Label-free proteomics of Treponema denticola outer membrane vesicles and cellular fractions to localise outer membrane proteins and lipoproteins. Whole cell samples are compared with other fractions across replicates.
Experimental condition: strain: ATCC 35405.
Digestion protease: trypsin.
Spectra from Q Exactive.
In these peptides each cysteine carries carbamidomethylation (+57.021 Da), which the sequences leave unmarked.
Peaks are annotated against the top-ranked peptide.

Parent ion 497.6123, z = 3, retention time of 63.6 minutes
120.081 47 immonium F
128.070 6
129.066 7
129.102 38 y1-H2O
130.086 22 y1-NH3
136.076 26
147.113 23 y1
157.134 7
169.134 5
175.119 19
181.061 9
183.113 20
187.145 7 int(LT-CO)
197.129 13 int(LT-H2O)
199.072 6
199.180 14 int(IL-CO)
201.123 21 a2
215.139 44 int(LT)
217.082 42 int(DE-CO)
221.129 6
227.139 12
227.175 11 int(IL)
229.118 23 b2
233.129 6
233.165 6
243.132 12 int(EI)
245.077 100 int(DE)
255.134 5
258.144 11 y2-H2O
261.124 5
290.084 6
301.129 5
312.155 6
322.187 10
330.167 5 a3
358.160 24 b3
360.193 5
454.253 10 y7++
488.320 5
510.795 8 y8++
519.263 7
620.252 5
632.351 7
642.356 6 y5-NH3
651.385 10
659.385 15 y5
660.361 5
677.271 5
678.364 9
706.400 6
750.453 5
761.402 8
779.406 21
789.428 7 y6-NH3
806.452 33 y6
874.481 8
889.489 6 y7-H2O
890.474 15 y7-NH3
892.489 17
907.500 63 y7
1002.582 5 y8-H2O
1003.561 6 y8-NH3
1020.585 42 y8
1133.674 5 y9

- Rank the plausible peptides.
  IDEILTFNRLEK
Match confidence: 99%